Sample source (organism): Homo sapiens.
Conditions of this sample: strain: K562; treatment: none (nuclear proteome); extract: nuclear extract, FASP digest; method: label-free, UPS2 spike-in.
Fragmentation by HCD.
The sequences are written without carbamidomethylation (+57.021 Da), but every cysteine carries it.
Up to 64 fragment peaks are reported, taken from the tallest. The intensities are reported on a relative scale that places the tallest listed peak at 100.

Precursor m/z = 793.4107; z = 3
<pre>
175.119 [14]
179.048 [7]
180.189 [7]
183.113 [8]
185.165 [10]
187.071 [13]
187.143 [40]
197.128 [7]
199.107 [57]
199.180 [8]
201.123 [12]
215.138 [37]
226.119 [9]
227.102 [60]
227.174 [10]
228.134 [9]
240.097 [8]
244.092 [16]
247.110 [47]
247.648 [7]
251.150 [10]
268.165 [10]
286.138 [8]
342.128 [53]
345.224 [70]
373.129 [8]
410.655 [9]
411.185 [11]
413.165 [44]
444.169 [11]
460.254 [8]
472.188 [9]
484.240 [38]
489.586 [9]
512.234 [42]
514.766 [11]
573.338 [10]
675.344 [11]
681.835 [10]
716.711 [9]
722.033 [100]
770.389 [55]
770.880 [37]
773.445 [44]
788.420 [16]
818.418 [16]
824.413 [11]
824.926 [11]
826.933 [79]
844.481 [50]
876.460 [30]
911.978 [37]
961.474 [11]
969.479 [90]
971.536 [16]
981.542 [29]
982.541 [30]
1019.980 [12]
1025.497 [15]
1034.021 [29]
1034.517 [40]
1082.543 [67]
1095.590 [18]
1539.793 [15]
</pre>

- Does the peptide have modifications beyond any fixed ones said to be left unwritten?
  No.

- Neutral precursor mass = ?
  2377.210 Da, i.e. (m/z − 1.00728) × 3.

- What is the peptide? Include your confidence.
  #1 LTPEDAVLSDELNHASIIDGIR (99%)

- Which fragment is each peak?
  175.119: y1
183.113: int(LS-H2O)
187.071: int(DA)
187.143: a2
197.128: b2-H2O
199.107: int(TP)
199.180: int(II-CO)
201.123: int(LS)
215.138: b2
227.102: int(PE)
227.174: int(II)
228.134: int(LN)
286.138: int(DAV)
342.128: int(PED)
345.224: y3
413.165: int(PEDA)
460.254: y4
512.234: int(PEDAV)
573.338: y5
722.033: y20 3+
770.389: y14 2+
773.445: y7
818.418: y15-NH3 2+
826.933: y15 2+
844.481: y8
876.460: y16 2+
911.978: y17 2+
981.542: y9
982.541: y9 isotope
1025.497: y19-NH3 2+
1034.021: y19 2+
1034.517: y19 2+ isotope
1082.543: y20 2+
1095.590: y10
1539.793: y14